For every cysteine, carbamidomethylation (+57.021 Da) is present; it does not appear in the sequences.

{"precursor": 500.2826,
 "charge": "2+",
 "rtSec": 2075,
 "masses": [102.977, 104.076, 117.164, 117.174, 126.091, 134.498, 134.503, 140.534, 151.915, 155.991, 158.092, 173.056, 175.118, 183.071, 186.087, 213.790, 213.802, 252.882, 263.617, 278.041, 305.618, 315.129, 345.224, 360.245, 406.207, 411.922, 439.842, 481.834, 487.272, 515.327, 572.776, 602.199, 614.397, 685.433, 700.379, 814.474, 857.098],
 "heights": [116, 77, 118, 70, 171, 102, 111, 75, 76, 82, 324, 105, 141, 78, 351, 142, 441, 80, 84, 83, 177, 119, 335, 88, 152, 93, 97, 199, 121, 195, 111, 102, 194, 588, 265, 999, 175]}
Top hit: NAEAVK[Acetyl]GLR, probability 99%
PTMs: acetylation on K6
Elemental formula: C42H74N14O14
Monoisotopic mass: 998.5509 Da
Precursor mass error: -0.2 ppm
Intensity explained: 50%
Cleavages seen: 6 of 8
Stretches of unproven order: N1-A2, G7-L8
Ions assigned:
126.091	imm. K(ac)-NH3
158.092	a(2)
175.118	y(1)
186.087	b(2)
315.129	b(3)
345.224	y(3)
515.327	y(4)
614.397	y(5)
685.433	y(6)
814.474	y(7)

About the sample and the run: Sampled organism(s): Mus musculus. Digested with trypsin. Instrument = Q Exactive.